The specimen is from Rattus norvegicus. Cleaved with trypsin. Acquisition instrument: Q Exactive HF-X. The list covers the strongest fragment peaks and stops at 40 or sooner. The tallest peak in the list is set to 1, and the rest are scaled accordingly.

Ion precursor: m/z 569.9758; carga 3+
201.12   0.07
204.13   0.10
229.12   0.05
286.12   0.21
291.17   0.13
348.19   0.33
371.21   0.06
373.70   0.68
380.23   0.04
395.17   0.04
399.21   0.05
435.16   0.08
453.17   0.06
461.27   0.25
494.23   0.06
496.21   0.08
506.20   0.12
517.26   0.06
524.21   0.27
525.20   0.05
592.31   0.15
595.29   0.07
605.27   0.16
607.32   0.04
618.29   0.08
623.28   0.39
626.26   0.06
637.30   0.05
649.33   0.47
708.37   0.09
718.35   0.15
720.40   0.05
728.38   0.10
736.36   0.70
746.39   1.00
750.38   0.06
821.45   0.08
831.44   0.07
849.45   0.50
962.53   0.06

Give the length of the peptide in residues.
Peptide length = 17 residues.

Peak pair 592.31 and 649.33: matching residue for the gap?
Subtraction gives 57.02, which matches the residue mass of glycine (G) (57.02).

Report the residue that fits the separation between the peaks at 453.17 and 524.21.
The gap amounts to 71.04; the matching residue is alanine (A) at residue mass 71.04.

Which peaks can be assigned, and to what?
y3 291.17
y4 348.19
y5 461.27
y6 592.31
y7 649.33
y8 746.39
y8++ 373.70
b4 453.17
b5 524.21
b6 623.28
b7 736.36
b8 849.45
b9 962.53
y8-H2O 728.38
b4-H2O 435.16
b5-H2O 506.20
b6-H2O 605.27
b7-H2O 718.35
b8-H2O 831.44
a7 708.37
a8 821.45
int PGM 286.12
int GEHA 395.17

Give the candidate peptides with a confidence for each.
EGEHAVLLLPGMLGSGK [0.99]

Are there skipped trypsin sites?
No missed cleavages.

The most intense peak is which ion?
m/z: 746.39 | Ion: y8 | Description: the last 8 residues (PGMLGSGK), charge 1+

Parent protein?
Biphenyl hydrolase like (Bphl, F7FBS0), residues 58 to 74.